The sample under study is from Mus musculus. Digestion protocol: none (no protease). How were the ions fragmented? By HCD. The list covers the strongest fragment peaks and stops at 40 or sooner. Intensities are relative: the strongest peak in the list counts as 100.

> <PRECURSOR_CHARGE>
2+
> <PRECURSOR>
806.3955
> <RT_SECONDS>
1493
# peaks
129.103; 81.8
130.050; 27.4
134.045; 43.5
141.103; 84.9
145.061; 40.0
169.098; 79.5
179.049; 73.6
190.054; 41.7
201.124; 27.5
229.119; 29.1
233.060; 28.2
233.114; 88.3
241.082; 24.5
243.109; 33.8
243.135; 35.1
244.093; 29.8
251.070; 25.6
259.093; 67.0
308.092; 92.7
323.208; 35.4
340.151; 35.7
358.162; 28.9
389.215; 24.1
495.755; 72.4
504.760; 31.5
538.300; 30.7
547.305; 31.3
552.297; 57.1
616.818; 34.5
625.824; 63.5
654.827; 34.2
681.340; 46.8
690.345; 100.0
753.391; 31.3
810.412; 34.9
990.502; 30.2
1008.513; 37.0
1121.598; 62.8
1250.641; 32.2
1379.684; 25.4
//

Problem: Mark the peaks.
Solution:
  134.045 y1
  141.103 a2
  145.061 int SG
  169.098 b2
  201.124 int EV-28
  229.119 int EV
  233.114 y2
  241.082 int EE-18
  243.135 int IE
  259.093 int EE
  323.208 int PPK
  340.151 int EEV-18
  358.162 int EEV
  495.755 b12-18^2+
  504.760 b12^2+
  538.300 int PPKGAS
  552.297 b13-18^2+
  616.818 b14-18^2+
  625.824 b14^2+
  681.340 b15-18^2+
  690.345 b15^2+
  753.391 b9
  810.412 b10
  990.502 b12-18
  1008.513 b12
  1121.598 b13
  1250.641 b14
  1379.684 b15

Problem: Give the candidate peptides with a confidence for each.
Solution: APPKGASGSGPTIEEVD
Confidence in the match: near certain